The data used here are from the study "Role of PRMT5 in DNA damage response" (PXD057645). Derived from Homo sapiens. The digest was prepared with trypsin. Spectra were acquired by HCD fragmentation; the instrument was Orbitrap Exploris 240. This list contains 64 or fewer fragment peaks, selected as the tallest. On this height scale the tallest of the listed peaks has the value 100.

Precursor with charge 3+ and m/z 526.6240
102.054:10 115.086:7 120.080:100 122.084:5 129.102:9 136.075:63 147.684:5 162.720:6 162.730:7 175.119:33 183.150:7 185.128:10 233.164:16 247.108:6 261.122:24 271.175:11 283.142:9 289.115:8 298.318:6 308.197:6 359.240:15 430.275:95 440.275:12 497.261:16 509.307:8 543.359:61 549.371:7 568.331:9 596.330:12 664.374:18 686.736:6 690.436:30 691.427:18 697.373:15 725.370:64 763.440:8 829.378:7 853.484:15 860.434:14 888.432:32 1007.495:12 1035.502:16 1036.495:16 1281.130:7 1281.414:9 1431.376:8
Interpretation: RPGWVEYFIAALR (secure, 99%)
Modified residues: none
Chemical formula: C76H112N20O17
Protein match: Mitochondrial antiviral-signaling protein (MAVS, Q7Z434)
Residues: 65-77
Protein's organism: Homo sapiens
Observed mass: 1576.850 Da
Stretches of unproven order: R1-W4, A11-L12
Annotated peaks: {"y(1)": 175.119, "y(3)": 359.240, "y(4)": 430.275, "y(5)": 543.359, "y(6)": 690.436, "y(7)": 853.484, "b(4)": 497.261, "b(5)": 596.330, "b(6)": 725.370, "b(7)": 888.432, "b(8)": 1035.502, "y(2)-NH3": 271.175, "a(5)": 568.331, "a(6)": 697.373, "a(7)": 860.434, "int IA": 185.128, "E immonium": 102.054, "F immonium": 120.080, "Y immonium": 136.075}